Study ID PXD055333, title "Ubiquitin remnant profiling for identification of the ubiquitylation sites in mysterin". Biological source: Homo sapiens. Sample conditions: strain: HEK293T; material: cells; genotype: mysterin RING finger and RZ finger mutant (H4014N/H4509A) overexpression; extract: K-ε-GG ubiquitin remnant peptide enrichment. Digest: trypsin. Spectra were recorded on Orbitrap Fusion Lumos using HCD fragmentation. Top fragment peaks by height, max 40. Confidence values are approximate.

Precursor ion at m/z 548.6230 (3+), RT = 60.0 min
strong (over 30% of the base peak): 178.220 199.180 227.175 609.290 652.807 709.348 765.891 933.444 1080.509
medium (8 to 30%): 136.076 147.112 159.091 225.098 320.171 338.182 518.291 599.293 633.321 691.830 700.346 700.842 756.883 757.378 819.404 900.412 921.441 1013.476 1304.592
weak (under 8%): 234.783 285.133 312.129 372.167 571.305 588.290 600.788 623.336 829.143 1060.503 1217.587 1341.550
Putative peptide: ILLSHFNWDK(+114.04)EK (favoured, 75%); ILLSHFNWDKEK(+114.04) (outside chance, 25%)
These differ only in where the modification sits.
Source protein: E3 ubiquitin-protein ligase ARIH1 (ARIH1, Q9Y4X5)
Location: 133-144
Protein's organism: Homo sapiens
Observed mass: 1642.847 Da
Peak assignments (top candidate): y1 = 147.11; Imm-W = 159.09; a2 = 199.18; SH internal = 225.10; b2 = 227.18; HF internal = 285.13; LSH-18 internal = 320.17; LSH internal = 338.18; SHF internal = 372.17; y3 = 518.29; y8(2+) = 609.29; y4 = 633.32; y9(2+) = 652.81; y10-18(2+) = 700.35; y10-17(2+) = 700.84; y10(2+) = 709.35; y11-18(2+) = 756.88; y11-17(2+) = 757.38; y11(2+) = 765.89; y5 = 819.40; y6 = 933.44; y7 = 1080.51; y8 = 1217.59; y9 = 1304.59